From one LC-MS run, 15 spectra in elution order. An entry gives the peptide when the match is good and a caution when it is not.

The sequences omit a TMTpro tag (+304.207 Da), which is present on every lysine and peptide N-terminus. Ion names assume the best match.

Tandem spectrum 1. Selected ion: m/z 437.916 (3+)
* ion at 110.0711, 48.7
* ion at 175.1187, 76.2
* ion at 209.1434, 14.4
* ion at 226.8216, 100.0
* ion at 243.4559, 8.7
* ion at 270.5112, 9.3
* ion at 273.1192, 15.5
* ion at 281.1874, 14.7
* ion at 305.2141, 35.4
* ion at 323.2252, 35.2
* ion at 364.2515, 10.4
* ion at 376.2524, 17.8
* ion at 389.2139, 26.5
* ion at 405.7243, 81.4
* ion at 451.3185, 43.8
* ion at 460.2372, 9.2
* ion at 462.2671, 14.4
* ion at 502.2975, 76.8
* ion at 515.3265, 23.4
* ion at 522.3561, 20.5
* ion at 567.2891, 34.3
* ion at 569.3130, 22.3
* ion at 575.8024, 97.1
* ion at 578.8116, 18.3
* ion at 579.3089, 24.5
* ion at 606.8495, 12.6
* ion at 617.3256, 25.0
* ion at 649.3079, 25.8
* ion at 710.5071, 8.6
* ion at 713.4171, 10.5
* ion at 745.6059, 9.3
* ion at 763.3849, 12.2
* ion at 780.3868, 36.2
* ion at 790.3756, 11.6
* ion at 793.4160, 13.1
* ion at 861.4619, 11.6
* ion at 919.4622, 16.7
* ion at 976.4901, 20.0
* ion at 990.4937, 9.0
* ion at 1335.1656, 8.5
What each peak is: y1 at 175.12; y2-NH3 at 273.12; cleaved tag at 305.21; b1 at 376.25; y3 at 389.21; b4 2+ at 405.72; y7-NH3 2+ at 460.24; b5 2+ at 462.27; y4 at 502.30; b2-NH3 at 515.33; b7 2+ at 569.31; y5 at 617.33; y6 at 780.39; b4-NH3 at 793.42; y7-NH3 at 919.46
Peptide call: ARYDLVDR (0.98)

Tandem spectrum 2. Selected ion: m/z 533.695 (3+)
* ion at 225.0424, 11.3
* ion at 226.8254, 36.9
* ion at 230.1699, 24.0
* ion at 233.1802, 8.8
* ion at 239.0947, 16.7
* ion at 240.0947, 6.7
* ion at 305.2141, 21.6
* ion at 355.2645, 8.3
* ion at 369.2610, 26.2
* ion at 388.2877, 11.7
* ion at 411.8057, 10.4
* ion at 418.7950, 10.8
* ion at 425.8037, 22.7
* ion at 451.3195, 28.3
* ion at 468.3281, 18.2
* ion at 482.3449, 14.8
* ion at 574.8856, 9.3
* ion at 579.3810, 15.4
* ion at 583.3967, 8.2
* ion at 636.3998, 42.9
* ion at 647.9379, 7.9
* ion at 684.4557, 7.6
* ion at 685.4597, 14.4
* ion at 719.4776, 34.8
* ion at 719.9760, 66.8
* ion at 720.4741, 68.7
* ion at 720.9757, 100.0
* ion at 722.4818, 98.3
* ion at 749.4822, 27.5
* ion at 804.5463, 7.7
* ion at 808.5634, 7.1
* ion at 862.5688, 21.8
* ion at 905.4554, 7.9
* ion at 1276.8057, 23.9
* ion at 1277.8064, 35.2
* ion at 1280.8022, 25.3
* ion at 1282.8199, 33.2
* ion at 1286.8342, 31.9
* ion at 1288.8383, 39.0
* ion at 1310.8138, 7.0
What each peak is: cleaved tag at 305.21; b2 2+ at 425.80; y1 at 451.32; b3 2+ at 482.34; b6 2+ at 574.89; y3 at 579.38; y4 at 636.40; y5 at 749.48
Peptide call: LKLGGAK (0.45); alternatively KLLGGAK (0.05); alternatively another sequence or form (0.50)

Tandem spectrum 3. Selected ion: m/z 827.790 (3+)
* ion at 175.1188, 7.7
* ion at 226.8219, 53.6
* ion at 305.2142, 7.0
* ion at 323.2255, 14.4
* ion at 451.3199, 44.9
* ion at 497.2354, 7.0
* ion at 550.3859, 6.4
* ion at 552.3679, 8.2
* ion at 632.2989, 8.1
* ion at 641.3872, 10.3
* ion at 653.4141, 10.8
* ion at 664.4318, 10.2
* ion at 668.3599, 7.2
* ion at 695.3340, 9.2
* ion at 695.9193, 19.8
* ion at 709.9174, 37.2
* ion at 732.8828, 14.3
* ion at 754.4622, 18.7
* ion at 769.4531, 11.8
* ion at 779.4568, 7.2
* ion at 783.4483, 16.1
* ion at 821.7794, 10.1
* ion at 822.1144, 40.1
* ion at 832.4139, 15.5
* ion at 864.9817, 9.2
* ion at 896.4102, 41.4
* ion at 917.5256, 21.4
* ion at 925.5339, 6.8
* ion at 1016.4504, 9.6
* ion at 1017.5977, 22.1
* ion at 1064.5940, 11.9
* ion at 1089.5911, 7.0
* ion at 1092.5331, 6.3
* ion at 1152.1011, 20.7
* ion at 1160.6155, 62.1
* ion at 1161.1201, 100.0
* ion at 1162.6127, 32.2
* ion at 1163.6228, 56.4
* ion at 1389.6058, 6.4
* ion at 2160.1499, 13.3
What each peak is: y1 at 175.12; cleaved tag at 305.21; y5 at 632.30; y9 2+ at 668.36; y10 2+ at 732.88; precursor-H2O 3+ at 821.78; precursor-NH3 3+ at 822.11; b11 2+ at 925.53; b6 at 1017.60
Peptide call: RSQILDEAKAEAEQER (0.90)

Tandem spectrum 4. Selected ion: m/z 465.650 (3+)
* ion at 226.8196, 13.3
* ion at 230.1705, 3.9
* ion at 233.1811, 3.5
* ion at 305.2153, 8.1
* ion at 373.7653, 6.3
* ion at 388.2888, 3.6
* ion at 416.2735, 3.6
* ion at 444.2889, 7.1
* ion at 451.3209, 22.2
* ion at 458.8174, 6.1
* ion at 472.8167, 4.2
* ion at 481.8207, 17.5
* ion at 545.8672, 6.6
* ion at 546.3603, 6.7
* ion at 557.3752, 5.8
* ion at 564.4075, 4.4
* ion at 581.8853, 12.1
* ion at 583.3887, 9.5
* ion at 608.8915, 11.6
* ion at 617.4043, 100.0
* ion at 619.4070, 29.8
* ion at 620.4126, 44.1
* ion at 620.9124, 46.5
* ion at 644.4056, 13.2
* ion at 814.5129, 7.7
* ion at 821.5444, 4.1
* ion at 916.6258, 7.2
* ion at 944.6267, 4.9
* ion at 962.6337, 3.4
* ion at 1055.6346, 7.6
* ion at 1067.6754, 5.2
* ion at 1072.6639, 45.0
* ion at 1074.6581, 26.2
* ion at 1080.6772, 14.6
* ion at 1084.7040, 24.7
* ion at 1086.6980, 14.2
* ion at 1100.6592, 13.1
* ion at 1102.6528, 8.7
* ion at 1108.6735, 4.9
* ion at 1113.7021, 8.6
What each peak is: cleaved tag at 305.22; b5 2+ at 416.27; y1 at 451.32; y6-H2O 2+ at 458.82; b6 2+ at 472.82; b2-NH3 at 557.38; y2 at 564.41; b3-NH3 at 644.41; b5-NH3 at 814.51; y5 at 821.54; y6-H2O at 916.63; b6 at 944.63
Peptide call: RISLGLK (0.50); alternatively another sequence or form (0.50)

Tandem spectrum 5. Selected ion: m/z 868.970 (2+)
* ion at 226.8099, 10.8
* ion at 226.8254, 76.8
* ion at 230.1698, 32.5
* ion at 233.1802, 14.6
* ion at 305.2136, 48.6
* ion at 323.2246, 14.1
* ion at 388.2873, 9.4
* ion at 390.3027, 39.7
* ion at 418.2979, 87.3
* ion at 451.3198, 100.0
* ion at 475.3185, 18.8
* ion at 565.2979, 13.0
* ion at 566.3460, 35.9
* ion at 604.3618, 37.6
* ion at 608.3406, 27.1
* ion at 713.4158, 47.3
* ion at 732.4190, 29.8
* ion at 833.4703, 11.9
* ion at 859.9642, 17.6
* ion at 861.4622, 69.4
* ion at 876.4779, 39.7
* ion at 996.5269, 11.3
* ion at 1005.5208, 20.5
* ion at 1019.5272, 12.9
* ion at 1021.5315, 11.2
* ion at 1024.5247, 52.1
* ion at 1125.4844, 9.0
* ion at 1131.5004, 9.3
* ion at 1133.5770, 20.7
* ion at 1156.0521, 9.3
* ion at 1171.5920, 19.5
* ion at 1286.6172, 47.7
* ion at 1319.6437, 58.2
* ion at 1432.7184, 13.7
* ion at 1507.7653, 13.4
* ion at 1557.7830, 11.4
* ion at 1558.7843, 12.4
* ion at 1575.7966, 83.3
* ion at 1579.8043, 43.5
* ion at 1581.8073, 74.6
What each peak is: cleaved tag at 305.21; a1 at 390.30; b1 at 418.30; y1 at 451.32; b2 at 475.32; y2 at 566.35; b3 at 604.36; y3 at 713.42; b4 at 732.42; a5 at 833.47; precursor-H2O 2+ at 859.96; b5 at 861.46; y4 at 876.48; a6 at 996.53; y5 at 1005.52; b6 at 1024.52; y6 at 1133.58; b7 at 1171.59; b8 at 1286.62; y8 at 1319.64
Peptide call: IGEQEYFDK (0.99)

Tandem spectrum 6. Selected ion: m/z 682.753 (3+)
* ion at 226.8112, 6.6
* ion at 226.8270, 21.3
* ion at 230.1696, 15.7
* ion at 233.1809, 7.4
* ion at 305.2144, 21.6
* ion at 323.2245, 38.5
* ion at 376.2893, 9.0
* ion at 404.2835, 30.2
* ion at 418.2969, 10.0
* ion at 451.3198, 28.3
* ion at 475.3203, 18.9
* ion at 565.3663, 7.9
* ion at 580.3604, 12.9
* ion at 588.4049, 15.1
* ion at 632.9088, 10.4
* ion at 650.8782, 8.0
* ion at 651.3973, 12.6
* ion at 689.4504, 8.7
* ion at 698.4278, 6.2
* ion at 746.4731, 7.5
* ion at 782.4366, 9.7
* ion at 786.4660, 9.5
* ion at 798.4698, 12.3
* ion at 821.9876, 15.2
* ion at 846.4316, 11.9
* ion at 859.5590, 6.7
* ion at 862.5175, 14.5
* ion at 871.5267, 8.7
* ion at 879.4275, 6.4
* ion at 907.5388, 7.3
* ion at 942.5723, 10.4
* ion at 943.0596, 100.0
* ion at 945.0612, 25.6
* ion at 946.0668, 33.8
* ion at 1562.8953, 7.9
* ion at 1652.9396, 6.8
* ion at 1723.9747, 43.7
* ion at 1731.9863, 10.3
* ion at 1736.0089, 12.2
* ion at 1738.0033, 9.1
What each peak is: cleaved tag at 305.21; a1 at 376.29; b1 at 404.28; y1 at 451.32; y2 at 580.36; y3 at 651.40; b7 2+ at 698.43; y4-H2O at 746.47; b9 2+ at 798.47; y9 2+ at 821.99
Peptide call: VMSKLDIAEK (0.70); alternatively another sequence or form (0.30)

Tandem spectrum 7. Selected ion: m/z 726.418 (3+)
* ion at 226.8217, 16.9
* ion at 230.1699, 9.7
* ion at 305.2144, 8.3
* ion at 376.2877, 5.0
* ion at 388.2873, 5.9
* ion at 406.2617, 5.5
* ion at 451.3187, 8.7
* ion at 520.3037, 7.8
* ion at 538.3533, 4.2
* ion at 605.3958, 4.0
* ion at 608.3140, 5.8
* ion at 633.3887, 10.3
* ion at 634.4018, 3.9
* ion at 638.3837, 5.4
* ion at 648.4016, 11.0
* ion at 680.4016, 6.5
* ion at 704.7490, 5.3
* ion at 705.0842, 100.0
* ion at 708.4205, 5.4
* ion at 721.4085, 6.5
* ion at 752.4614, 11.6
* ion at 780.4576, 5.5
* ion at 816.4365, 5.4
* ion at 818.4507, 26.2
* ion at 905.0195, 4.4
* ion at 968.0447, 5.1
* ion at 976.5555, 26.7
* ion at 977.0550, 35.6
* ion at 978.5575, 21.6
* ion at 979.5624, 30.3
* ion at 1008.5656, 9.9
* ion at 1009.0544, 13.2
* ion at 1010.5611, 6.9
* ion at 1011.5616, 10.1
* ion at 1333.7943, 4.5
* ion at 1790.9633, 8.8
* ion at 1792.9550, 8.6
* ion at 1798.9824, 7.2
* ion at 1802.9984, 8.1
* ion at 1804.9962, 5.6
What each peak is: cleaved tag at 305.21; b1 at 406.26; b2 at 520.30; a3 at 605.40; y5 at 608.31; b3 at 633.39; b6 2+ at 680.40; precursor-CH4SO 3+ at 705.08; a4 at 752.46; b4 at 780.46; y7 at 818.45; y9-CH4SO at 1333.79
Peptide call: TNLFM[Oxidation]KPIFSQAR (0.99)

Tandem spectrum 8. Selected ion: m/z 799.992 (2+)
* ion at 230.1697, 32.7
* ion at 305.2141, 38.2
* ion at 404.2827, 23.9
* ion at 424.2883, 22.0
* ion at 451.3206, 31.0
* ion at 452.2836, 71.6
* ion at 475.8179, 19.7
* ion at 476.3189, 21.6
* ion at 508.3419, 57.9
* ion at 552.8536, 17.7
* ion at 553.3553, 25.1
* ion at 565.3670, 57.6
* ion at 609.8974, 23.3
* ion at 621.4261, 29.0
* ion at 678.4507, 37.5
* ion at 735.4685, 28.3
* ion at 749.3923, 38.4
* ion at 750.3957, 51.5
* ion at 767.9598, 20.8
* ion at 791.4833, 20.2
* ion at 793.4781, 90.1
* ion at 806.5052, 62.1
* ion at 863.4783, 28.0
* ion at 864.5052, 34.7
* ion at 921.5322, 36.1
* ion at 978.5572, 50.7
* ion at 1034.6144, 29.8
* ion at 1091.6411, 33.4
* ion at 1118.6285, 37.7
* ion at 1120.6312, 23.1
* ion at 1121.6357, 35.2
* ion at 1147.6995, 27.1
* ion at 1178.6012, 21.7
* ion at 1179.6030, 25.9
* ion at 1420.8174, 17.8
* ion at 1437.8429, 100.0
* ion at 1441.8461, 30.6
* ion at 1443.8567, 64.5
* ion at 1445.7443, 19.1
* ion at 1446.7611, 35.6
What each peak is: cleaved tag at 305.21; a1 at 424.29; y1 at 451.32; b1 at 452.28; y2 at 508.34; b2 at 565.37; y3 at 621.43; b3 at 678.45; y4 at 735.47; precursor-NH3 2+ at 791.48; b4 at 793.48; y5 at 806.51; y6 at 921.53; b6 at 978.56; y7 at 1034.61; b7 at 1091.64; y8 at 1147.70
Peptide call: FLLDANLGK (0.99)

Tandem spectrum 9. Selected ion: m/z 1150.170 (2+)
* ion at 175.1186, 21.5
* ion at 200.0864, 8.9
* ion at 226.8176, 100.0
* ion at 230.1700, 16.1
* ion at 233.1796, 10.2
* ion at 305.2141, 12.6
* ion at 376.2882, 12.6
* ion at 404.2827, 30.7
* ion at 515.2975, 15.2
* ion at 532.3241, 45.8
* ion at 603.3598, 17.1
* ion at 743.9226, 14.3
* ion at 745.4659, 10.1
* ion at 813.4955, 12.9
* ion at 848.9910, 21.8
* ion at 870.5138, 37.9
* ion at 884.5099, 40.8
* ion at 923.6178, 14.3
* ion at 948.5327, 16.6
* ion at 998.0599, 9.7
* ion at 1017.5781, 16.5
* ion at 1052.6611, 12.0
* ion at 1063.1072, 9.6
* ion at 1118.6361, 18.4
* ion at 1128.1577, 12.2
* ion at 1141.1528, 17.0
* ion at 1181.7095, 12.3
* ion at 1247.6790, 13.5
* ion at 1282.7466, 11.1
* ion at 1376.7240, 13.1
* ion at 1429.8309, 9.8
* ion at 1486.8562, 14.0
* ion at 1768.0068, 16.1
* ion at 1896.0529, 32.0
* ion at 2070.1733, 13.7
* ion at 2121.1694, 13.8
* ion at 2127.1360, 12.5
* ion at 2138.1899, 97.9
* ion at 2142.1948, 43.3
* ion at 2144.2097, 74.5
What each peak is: y1 at 175.12; cleaved tag at 305.21; a1 at 376.29; b1 at 404.28; y4-NH3 at 515.30; y4 at 532.32; y5 at 603.36; b8 2+ at 743.92; y7 at 813.50; b10 2+ at 848.99; y8 at 870.51; b11 2+ at 884.51; b3 at 923.62; y14 2+ at 948.53; y9 at 1017.58; b4 at 1052.66; b14 2+ at 1063.11; y10 at 1118.64; precursor-H2O 2+ at 1141.15; b5 at 1181.71; y11 at 1247.68; b6 at 1282.75; y12 at 1376.72; b7 at 1429.83; b8 at 1486.86; b11 at 1768.01; y14 at 1896.05
Peptide call: VSKEETFGPLAPLFR (0.99)

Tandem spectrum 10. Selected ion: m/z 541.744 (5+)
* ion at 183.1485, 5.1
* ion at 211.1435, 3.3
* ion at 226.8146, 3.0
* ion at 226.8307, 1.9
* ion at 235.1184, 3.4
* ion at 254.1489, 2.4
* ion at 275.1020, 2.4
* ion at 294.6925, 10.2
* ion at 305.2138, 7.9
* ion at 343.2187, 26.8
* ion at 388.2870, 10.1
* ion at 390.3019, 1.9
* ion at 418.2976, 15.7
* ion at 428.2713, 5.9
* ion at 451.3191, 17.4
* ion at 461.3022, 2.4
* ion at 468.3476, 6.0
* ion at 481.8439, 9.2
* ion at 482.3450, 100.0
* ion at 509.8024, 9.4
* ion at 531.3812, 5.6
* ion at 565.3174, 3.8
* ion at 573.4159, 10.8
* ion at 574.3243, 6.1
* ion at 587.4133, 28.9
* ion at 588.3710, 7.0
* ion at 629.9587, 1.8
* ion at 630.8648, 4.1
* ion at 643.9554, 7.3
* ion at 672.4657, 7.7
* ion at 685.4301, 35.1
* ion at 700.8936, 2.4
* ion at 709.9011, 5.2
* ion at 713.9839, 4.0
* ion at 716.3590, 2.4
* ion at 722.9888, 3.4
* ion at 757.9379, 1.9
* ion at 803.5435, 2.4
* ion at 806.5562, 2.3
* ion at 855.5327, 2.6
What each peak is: int(PL-CO) at 183.15; int(PL) at 211.14; int(PH) at 235.12; y2 2+ at 294.69; cleaved tag at 305.21; y3 2+ at 343.22; a1 at 390.30; b1 at 418.30; y5 2+ at 428.27; y1 at 451.32; b3 2+ at 482.35; y6 2+ at 509.80; b2 at 531.38; y7-H2O 2+ at 565.32; y7 2+ at 574.32; b5 2+ at 587.41; y8 2+ at 630.86; b6 2+ at 643.96; b7 2+ at 672.47; y3 at 685.43; y10-H2O 2+ at 700.89; y10 2+ at 709.90; b8-H2O 2+ at 713.98; b8 2+ at 722.99; y5 at 855.53
Peptide call: LIKPLLGTLEYGLPHK (0.99)

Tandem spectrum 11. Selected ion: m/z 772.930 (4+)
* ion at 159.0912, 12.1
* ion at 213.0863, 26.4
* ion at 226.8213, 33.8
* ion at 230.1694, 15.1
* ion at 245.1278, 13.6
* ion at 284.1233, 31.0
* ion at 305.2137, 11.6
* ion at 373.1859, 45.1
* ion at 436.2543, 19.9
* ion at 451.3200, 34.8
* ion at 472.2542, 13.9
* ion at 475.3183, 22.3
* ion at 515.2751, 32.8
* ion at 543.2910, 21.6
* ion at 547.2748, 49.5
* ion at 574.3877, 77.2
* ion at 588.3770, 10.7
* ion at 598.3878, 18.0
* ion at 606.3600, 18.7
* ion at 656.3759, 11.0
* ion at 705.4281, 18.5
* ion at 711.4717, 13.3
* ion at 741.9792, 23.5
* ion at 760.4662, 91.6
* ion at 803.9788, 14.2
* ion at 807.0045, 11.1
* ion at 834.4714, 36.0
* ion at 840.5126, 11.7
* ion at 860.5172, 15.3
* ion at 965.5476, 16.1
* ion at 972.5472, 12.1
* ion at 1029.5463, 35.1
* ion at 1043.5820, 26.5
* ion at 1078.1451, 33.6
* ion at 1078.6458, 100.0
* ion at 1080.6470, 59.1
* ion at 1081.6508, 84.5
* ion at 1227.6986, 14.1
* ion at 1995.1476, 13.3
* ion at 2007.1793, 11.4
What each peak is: Imm-W at 159.09; int(PDA) at 284.12; cleaved tag at 305.21; int(PFQ) at 373.19; y1 at 451.32; int(PFQV) at 472.25; b2 at 475.32; y6-CH4SO 2+ at 515.28; int(PFQVA) at 543.29; y6 2+ at 547.27; b3 at 574.39; y2 at 588.38; int(PFQVAI) at 656.38; b4 at 760.47; b6 at 972.55; y6-CH4SO at 1029.55; b7 at 1043.58; b9 at 1227.70
Peptide call: GIVWPDAIAPFQVAILPM[Oxidation]NM[Oxidation]HK (0.90)
Probable co-eluting peptide: MGLVEPLKELFK, 3+, precursor 772.81. Ions: y2 at 598.39; b3 at 606.36; b4 at 705.43; y3 at 711.47; b5 at 834.47; y4 at 840.51

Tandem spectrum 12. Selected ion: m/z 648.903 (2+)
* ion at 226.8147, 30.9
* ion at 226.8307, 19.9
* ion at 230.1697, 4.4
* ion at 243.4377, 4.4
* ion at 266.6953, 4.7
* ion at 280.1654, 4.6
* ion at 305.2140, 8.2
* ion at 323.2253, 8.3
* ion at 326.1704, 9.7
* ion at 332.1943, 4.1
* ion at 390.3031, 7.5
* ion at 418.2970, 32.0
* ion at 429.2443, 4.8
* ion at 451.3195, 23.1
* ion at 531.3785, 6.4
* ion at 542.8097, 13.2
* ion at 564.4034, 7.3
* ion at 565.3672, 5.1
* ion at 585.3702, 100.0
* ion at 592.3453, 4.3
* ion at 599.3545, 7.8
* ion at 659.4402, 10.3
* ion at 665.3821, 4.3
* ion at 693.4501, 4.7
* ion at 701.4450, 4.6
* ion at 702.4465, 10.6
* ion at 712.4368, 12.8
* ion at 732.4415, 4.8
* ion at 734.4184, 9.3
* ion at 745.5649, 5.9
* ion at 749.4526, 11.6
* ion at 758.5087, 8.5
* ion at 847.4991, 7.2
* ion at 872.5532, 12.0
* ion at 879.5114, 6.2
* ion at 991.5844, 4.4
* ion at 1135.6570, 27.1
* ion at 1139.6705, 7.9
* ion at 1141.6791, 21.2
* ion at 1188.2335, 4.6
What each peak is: cleaved tag at 305.21; a1 at 390.30; b1 at 418.30; b2 at 565.37; y5 at 585.37; b3 at 712.44; y6 at 732.44; y7 at 879.51; b6-H2O at 991.58
Peptide call: LFFPLSLR (0.30); alternatively another sequence or form (0.70)

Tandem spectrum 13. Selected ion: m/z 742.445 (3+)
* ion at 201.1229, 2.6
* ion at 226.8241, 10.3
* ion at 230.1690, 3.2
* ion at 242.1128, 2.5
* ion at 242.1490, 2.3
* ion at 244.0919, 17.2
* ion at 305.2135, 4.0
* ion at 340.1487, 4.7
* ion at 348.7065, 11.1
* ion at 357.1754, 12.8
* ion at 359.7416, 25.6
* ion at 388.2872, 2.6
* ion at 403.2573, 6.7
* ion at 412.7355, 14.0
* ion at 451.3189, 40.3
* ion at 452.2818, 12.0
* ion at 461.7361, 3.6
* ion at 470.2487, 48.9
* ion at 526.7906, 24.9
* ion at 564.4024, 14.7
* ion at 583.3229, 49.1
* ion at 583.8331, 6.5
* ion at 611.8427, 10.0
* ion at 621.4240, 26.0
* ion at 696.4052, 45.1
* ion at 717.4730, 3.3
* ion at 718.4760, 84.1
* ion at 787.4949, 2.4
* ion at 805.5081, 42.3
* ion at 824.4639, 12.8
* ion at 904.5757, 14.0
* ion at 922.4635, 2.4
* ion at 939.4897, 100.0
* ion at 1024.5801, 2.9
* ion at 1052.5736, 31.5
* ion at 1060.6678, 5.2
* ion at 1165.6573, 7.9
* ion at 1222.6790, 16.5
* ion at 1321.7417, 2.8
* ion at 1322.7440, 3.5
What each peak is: int(SPG) at 242.11; int(LQ) at 242.15; int(QD) at 244.09; cleaved tag at 305.21; int(LQD) at 357.18; y4 2+ at 359.74; y5 2+ at 403.26; y1 at 451.32; b1 at 452.28; y2 at 564.40; b2 at 583.32; y3 at 621.42; b3 at 696.41; y4 at 718.48; y5-H2O at 787.49; y5 at 805.51; b4 at 824.46; y6 at 904.58; b5-NH3 at 922.46; b5 at 939.49; a6 at 1024.58; b6 at 1052.57; y8 at 1060.67; b7 at 1165.66; b8 at 1222.68; b9 at 1321.74; b9 isotope at 1322.74
Peptide call: FMLQDLLGVVSPGLK (0.99)

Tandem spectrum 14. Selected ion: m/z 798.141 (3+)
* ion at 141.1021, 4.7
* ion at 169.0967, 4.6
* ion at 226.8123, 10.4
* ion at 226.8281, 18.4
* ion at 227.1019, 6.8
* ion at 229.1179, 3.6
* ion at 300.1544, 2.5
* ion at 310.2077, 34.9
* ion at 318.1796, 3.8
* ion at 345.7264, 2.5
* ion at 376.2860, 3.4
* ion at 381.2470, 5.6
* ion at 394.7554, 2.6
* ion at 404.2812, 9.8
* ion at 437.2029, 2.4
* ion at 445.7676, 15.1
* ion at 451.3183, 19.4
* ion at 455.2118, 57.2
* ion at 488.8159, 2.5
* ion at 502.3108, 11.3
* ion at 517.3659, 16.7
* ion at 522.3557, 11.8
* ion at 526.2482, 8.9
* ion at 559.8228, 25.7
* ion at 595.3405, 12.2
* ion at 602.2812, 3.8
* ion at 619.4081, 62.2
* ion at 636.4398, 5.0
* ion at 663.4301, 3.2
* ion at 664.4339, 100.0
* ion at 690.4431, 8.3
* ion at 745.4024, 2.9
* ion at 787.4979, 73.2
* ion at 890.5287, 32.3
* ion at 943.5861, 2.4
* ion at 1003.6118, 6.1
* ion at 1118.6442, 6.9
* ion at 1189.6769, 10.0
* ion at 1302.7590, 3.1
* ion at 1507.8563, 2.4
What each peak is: int(PA-CO) at 141.10; int(PA) at 169.10; int(PE) at 227.10; int(ID) at 229.12; int(IDA) at 300.15; y3 2+ at 310.21; int(LFG) at 318.18; y4 2+ at 345.73; a1 at 376.29; b1 at 404.28; y1 at 451.32; int(PEID) at 455.21; b2 at 517.37; y2 at 522.36; int(PEIDA) at 526.25; y3 at 619.41; a3 at 636.44; b3 at 664.43; y4 at 690.44; y5 at 787.50; b5 at 890.53; y7 at 943.59; b6 at 1003.61; b7 at 1118.64; b8 at 1189.68; b9 at 1302.76
Peptide call: VLFPEIDALFGVPAPAK (0.99)

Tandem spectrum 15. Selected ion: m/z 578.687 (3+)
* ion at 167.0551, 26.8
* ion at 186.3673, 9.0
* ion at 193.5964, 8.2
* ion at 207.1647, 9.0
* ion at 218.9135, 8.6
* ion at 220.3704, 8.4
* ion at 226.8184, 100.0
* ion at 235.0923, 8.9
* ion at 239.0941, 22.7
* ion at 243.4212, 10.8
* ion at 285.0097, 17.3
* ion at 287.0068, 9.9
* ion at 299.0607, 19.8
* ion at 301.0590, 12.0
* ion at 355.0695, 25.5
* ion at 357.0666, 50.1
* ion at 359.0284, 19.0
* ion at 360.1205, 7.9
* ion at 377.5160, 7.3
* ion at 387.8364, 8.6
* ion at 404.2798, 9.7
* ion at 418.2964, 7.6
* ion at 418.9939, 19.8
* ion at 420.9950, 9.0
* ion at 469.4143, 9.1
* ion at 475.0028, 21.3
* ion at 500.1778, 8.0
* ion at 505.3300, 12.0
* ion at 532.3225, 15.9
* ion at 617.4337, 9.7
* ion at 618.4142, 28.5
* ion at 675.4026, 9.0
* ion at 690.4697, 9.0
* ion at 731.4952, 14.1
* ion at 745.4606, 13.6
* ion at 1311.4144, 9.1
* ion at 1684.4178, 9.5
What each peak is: b1 at 404.28; b2 at 505.33; y4 at 532.32; b3 at 618.41; b4 at 731.50
Peptide call: VTILEAASLFLPR (0.85); alternatively another sequence or form (0.15)

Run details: Digestion of the proteins employed trypsin. Spectra were acquired on Orbitrap Fusion Lumos.